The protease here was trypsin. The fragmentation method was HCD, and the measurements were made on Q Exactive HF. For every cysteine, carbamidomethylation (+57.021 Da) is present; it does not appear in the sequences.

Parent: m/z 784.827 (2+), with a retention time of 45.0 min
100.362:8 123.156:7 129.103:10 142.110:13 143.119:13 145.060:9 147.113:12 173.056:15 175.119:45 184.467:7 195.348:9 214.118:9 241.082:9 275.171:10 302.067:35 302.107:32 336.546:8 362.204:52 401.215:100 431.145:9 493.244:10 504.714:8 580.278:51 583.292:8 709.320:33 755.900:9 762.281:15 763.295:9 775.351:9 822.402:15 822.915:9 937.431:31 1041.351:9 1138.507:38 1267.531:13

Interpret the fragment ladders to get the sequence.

Neutral precursor mass: 1567.639 Da, from m/z 784.827 at charge 2+.

Take water plus a proton (19.018) as the start and read the y series from the C-terminus:
y1 147.113: +128.095 = K
y2 275.171: +128.058 = Q
y3 362.204: +87.033 = S
y4 493.244: +131.040 = M
y5 580.278: +87.034 = S
y6 709.320: +129.042 = E
y7 822.402: +113.082 = L/I
y8 937.431: +115.029 = D
y10 1138.507: +201.076 = a gap consistent with N + S
MH+ minus the last y ion: 430.14 = an unresolved gap

b ions: N-terminus first, starting mass one proton (1.007):
b2 173.056: +172.049 = a gap consistent with D + G
b4 431.145: +258.089 = a gap consistent with E + E

These steps get as far as <gap 172.049><gap 258.089><gap 201.076>DLESMSQK, leaving the gaps open. Each L may be isoleucine.

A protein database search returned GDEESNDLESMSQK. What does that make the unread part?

172.049 Da is GD, whose residues add up to 172.048.
258.089 Da is EE, whose residues add up to 258.085.
201.076 Da is SN, whose residues add up to 201.075.
Calculated mass 1567.631 Da; observed 1567.639 Da.

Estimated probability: 0.90
Peak assignments: 129.103 -> y1-H2O, 145.060 -> a2, 147.113 -> y1, 173.056 -> b2, 275.171 -> y2, 362.204 -> y3, 431.145 -> b4, 493.244 -> y4, 580.278 -> y5, 709.320 -> y6, 822.402 -> y7, 937.431 -> y8, 1138.507 -> y10